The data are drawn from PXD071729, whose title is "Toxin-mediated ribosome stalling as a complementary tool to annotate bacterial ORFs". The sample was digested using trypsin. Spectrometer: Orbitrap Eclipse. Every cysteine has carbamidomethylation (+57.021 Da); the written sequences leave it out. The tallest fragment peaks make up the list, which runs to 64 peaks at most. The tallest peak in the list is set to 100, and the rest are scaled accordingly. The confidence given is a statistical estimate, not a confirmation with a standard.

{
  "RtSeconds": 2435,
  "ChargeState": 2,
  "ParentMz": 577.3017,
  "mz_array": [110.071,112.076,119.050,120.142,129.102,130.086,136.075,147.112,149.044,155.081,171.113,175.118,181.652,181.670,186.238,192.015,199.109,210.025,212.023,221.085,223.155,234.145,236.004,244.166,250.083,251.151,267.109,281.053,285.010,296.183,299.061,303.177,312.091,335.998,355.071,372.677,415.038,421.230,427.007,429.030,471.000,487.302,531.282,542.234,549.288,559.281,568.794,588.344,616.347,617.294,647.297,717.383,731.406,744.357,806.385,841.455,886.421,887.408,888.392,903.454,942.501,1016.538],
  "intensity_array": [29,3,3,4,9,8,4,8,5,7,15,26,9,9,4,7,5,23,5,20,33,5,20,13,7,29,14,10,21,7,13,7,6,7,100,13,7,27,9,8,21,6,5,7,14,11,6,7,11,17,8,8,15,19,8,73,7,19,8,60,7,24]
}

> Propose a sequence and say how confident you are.
HLGDTVEVGAR 0.99

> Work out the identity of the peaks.
H immonium: 110.071
y1: 175.118
a2: 223.155
b2: 251.151
y3: 303.177
y5: 531.282
parent-NH3²⁺: 568.794
y7: 731.406
y9-NH3: 886.421
y9: 903.454
y10: 1016.538

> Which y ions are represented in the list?
y1, y3, y5, y7, y9 and y10.